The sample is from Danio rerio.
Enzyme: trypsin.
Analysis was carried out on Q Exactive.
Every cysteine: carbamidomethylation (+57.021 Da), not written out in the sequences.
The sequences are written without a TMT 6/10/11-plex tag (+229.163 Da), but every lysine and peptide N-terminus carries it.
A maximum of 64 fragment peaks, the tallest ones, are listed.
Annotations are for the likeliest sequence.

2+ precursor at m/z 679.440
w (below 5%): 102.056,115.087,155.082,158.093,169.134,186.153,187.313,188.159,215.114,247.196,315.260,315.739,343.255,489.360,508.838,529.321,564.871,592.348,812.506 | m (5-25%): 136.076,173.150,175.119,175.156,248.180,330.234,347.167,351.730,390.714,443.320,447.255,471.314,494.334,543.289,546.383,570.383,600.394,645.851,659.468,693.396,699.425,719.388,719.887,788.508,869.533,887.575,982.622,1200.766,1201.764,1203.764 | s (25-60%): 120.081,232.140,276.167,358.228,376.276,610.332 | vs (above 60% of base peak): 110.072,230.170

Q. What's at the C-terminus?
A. Lysine, written K.

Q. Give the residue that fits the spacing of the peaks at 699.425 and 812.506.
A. Gap: 113.081 | Match: leucine or isoleucine (L/I) | Residue mass: 113.084

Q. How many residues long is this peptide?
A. It contains 8 residues.

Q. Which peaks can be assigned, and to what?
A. 376.276 [y1], 489.360 [y2], 546.383 [y3], 659.468 [y4], 330.234 [y4^2], 788.508 [y5], 887.575 [y6], 358.228 [b1], 471.314 [b2], 570.383 [b3], 699.425 [b4], 812.506 [b5], 869.533 [b6], 982.622 [b7], 443.320 [a2], 102.056 [imm E], 230.170 [tag ion]

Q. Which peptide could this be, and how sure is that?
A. QLVELGLK, probability 0.99